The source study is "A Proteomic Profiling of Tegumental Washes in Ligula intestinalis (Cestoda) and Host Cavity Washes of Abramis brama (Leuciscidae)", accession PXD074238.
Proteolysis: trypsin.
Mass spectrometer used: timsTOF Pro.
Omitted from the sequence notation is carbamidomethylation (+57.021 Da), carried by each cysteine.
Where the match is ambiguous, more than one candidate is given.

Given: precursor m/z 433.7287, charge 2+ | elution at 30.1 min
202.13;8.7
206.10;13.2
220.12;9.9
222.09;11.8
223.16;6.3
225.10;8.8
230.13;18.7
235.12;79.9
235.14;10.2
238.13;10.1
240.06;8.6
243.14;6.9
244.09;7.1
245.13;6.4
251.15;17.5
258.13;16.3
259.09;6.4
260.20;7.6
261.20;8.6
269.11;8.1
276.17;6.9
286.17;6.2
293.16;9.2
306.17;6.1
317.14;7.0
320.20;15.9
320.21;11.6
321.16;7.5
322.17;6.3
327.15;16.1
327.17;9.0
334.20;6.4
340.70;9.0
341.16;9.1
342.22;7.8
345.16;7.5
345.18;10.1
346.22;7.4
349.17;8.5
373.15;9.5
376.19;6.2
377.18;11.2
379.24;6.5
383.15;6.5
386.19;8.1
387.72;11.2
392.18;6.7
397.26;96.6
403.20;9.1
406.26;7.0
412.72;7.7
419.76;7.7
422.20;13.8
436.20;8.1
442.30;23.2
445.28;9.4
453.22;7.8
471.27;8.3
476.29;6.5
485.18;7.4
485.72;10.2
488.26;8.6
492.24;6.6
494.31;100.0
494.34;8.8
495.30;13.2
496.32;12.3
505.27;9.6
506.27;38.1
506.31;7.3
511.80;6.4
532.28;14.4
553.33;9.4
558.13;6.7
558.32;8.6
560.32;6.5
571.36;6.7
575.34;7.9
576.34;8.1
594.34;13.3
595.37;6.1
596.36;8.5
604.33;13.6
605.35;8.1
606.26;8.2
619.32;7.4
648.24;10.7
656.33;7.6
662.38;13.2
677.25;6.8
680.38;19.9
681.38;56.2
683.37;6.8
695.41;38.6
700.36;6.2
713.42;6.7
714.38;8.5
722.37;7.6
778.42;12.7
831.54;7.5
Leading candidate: DAWPHLK
How sure: 75%
Alternatives: another sequence or form (25%)
Annotated peaks: 260.20 is y2; 340.70 is y5 2+; 345.16 is a3; 373.15 is b3; 397.26 is y3; 494.31 is y4